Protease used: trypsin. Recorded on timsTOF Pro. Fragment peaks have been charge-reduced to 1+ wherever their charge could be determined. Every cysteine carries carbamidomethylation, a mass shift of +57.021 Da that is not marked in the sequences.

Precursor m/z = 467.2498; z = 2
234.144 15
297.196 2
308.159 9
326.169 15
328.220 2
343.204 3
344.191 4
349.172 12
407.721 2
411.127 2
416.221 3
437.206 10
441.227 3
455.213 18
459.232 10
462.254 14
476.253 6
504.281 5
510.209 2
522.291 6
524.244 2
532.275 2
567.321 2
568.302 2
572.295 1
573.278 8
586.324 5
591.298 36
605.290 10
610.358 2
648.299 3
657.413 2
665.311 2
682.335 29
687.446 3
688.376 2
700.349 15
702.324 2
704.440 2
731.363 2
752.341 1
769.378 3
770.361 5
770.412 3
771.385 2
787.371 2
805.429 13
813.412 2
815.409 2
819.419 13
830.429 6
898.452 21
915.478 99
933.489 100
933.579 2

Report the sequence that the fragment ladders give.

In neutral form, the 2+ precursor at m/z 467.2498 has a mass of 932.485 Da.

y ladder (C-terminus first), start = water + proton (19.018):
y2 234.144: +215.126 = a gap that fits K + S (order open)
y3 349.172: +115.028 = D
y4 462.254: +113.082 = L/I
y5 591.298: +129.044 = E
y? 805.429: +214.131 = a gap that fits L/I + T (order open)
From the last y ion to the whole peptide (MH+): 128.06 = Q

b fragments, read from the N-terminus, starting with one proton (1.007):
b? 700.349: +699.342 = an unread stretch
b? 787.371: +87.022 = S
Gap between the last b ion and the whole peptide (MH+, less water): 128.11 = K

Result: Q[214.131 Da]ELDSK, incomplete where a mass is shown. Leu and Ile weigh the same, so both are written L.

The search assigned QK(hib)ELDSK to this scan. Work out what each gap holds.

214.131 = K(hib) (calculated 214.132)
Calculated mass 932.481 Da; observed 932.485 Da.

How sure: 90%
Peaks accounted for: 234.144 -> y2 | 326.169 -> b2-NH3 | 349.172 -> y3 | 455.213 -> b3-NH3 | 462.254 -> y4 | 568.302 -> b4-NH3 | 572.295 -> int K(hib)ELD | 573.278 -> y5-H2O | 591.298 -> y5 | 682.335 -> b5-H2O | 700.349 -> b5 | 769.378 -> b6-H2O | 770.361 -> b6-NH3 | 787.371 -> b6 | 805.429 -> y6 | 933.489 -> precursor